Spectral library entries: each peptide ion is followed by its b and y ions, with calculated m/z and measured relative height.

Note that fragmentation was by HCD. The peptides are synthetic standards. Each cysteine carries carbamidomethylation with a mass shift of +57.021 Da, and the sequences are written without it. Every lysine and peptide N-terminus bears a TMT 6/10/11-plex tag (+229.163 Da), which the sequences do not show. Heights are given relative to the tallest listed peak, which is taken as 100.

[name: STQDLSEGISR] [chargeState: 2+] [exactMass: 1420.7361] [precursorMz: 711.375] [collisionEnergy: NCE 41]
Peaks
175.119: 50% y1
262.151: 12% y2
317.202: 26% b1
375.235: 3% y3
418.250: 13% b2
432.257: 54% y4
546.308: 16% b3
561.299: 7% y5
648.331: 12% y6
661.335: 100% b4
761.415: 77% y7
774.419: 26% b5
861.452: 17% b6
876.442: 11% y8
990.494: 15% b7
1004.501: 7% y9
1047.516: 33% b8
1105.548: 10% y10
1160.600: 2% b9

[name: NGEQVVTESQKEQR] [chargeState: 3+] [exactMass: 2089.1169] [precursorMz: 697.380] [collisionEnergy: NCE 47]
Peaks
175.119: 53% y1
303.178: 58% y2
344.213: 33% b1
395.243: 1% y4²⁺
401.235: 27% b2
432.220: 7% y3
502.788: 10% y6²⁺
530.277: 89% b3
567.309: 2% y7²⁺
617.833: 2% y8²⁺
658.336: 100% b4
667.367: 2% y9²⁺
757.404: 38% b5
789.478: 2% y4
856.473: 11% b6
917.537: 2% y5
957.520: 4% b7
958.510: 4% b13²⁺
1004.569: 9% y6
1086.563: 3% b8
1133.611: 5% y7
1173.595: 3% b9
1234.659: 10% y8
1333.727: 7% y9

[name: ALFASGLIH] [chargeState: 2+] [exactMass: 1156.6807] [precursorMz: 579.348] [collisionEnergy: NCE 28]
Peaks
156.077: 100% y1
269.161: 19% y2
301.207: 2% b1
382.245: 1% y3
414.291: 3% b2
439.266: 1% y4
526.298: 2% y5
561.360: 5% b3
632.397: 6% b4
719.429: 4% b5
776.450: 24% b6
889.534: 52% b7
1002.619: 53% b8

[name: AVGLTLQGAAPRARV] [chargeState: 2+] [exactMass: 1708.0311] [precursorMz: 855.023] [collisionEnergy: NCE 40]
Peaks
274.187: 4% y2
301.207: 100% b1
345.224: 8% y3
400.276: 38% b2
457.297: 44% b3
570.381: 28% b4
598.378: 4% y5
655.389: 7% y13²⁺
669.415: 7% y6
671.429: 30% b5
682.914: 6% b12²⁺
740.453: 4% y7
784.513: 21% b6
796.483: 21% b14²⁺
797.474: 33% y8
912.572: 12% b7
925.533: 9% y9
969.593: 8% b8
1038.617: 7% y10
1040.630: 14% b9
1111.667: 14% b10
1139.664: 5% y11
1309.770: 10% y13
1408.838: 5% y14
1435.858: 6% b13

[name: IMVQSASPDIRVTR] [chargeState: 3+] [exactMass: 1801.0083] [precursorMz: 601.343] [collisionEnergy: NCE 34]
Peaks
175.119: 8% y1
322.714: 100% y5²⁺
343.254: 6% b1
375.235: 3% y3
428.754: 3% y7²⁺
472.270: 2% y8²⁺
474.295: 8% b2
507.788: 1% y9²⁺
551.304: 2% y10²⁺
573.363: 11% b3
615.333: 2% y11²⁺
644.420: 4% y5
664.868: 4% y12²⁺
701.422: 7% b4
714.398: 2% b11²⁺
730.388: 10% y13²⁺
788.454: 4% b5
814.456: 5% b13²⁺
856.500: 2% y7
859.491: 4% b6
946.523: 4% b7
1158.603: 10% b9

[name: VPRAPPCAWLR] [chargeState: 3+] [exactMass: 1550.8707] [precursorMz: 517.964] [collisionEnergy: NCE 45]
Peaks
175.119: 88% y1
288.203: 7% y2
291.700: 43% b3²⁺
327.218: 11% b4²⁺
329.239: 100% b1
375.745: 8% b5²⁺
401.705: 8% y6²⁺
424.271: 4% b6²⁺
450.231: 9% y7²⁺
474.282: 6% y3
504.287: 25% b7²⁺
539.805: 8% b8²⁺
545.319: 19% y4
582.393: 5% b3
612.327: 8% y10²⁺
705.350: 19% y5
802.403: 45% y6
899.456: 34% y7
970.493: 17% y8
1007.566: 4% b7

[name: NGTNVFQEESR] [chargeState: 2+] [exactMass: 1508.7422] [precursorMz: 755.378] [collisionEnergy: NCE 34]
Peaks
175.119: 43% y1
262.151: 100% y2
344.213: 40% b1
391.194: 30% y3
401.235: 13% b2
502.282: 15% b3
520.236: 8% y4
616.325: 48% b4
648.295: 10% y5
715.394: 62% b5
795.363: 18% y6
862.462: 34% b6
894.432: 7% y7
990.521: 16% b7
1008.474: 9% y8
1109.522: 5% y9
1119.563: 15% b8
1166.544: 19% y10
1248.606: 18% b9
1335.638: 8% b10

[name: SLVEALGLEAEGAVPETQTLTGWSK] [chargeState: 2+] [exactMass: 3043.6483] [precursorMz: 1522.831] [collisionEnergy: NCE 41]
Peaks
317.202: 44% b1
376.276: 24% y1
430.286: 62% b2
463.308: 31% y2
529.355: 47% b3
649.387: 13% y3
658.397: 100% b4
706.409: 28% y4
729.434: 77% b5
807.456: 19% y5
842.518: 32% b6
899.540: 39% b7
920.540: 7% y6
1012.624: 11% b8
1021.588: 9% y7
1141.667: 10% b9
1212.704: 4% b10
1250.694: 4% y9
1398.768: 6% b12
1476.790: 6% y11